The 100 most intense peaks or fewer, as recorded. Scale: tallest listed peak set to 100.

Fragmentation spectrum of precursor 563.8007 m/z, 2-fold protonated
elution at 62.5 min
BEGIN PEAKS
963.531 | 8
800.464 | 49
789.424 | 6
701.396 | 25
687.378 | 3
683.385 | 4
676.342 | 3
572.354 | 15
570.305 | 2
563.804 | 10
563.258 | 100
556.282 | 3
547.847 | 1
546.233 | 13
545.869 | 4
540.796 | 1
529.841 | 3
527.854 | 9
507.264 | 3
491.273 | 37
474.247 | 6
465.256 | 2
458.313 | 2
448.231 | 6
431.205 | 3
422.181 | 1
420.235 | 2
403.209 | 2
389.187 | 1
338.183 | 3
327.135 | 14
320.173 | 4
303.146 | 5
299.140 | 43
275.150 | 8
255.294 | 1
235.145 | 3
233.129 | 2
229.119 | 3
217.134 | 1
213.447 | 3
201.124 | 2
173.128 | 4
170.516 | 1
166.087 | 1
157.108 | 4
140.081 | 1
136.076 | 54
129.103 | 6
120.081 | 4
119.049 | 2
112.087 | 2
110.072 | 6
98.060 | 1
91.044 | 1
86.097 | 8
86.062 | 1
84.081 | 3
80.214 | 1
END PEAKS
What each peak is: {"458.313": "y4", "572.354": "y5", "701.396": "y6", "800.464": "y7", "963.531": "y8", "327.135": "b2", "683.385": "y6-H2O", "299.140": "a2", "563.804": "p^2", "201.124": "VE-CO internal", "229.119": "VE internal", "86.097": "imm(L/I)", "112.087": "imm(R-NH3)", "136.076": "imm(Y)"}
Assignment: YYVENGRLI - secure, 99%
Chemical formula: C52H79N13O15
Precursor mass error: +4.4 ppm
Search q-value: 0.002
Stretches of unproven order: G6-I9

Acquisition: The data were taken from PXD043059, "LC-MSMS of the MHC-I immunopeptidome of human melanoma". This sample is of Homo sapiens origin. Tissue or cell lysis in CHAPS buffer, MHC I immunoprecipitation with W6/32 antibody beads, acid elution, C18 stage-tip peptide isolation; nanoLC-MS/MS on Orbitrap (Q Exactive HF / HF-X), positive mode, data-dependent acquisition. Recorded for this sample: extract: MHC class I immunoprecipitated peptides. No protease was used to prepare these peptides.